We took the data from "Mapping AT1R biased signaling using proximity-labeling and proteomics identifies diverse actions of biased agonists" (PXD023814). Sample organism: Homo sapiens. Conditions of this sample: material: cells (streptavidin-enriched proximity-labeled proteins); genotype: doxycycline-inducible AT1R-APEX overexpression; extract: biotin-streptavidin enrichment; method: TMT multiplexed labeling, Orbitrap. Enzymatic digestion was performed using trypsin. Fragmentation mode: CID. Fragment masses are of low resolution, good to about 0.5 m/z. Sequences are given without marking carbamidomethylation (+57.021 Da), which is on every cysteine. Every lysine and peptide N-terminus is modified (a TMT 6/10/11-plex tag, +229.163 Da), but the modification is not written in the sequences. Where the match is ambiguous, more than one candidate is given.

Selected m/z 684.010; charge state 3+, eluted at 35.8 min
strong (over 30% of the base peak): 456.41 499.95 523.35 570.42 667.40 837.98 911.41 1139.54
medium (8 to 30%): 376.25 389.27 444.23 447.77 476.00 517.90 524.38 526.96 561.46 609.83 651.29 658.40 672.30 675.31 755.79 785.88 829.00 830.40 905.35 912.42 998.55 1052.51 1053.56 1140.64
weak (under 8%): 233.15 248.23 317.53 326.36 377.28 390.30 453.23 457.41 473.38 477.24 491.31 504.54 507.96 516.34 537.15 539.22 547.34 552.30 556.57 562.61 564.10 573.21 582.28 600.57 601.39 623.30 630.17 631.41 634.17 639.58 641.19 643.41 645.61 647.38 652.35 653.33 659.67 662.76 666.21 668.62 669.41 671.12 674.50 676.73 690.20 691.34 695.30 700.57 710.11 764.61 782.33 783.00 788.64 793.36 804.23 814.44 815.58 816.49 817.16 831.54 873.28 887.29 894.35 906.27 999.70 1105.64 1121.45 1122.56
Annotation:
376.25	y1
523.35	y2
651.29	y3
814.44	y4
911.41	y5
456.41	y5++
998.55	y6
499.95	y6++
905.35	b6
1052.51	b7
526.96	b7++
1139.54	b8
570.42	b8++
837.98	b12++
444.23	b6-H2O++
517.90	b7-H2O++
609.83	b9-H2O++
829.00	b12-H2O++
561.46	b8-H2O++ or b3
377.28	y1 M+1
524.38	y2 M+1
652.35	y3 M+1
815.58	y4 M+1
906.27	b6 M+1
912.42	y5 M+1
999.70	y6 M+1
1053.56	b7 M+1
1140.64	b8 M+1
Match: EDSENTFSPYQFK, probability 99%
Calculated monoisotopic mass: 2049.0097 Da
Cleavages seen: 7 of 12
Organism: Homo sapiens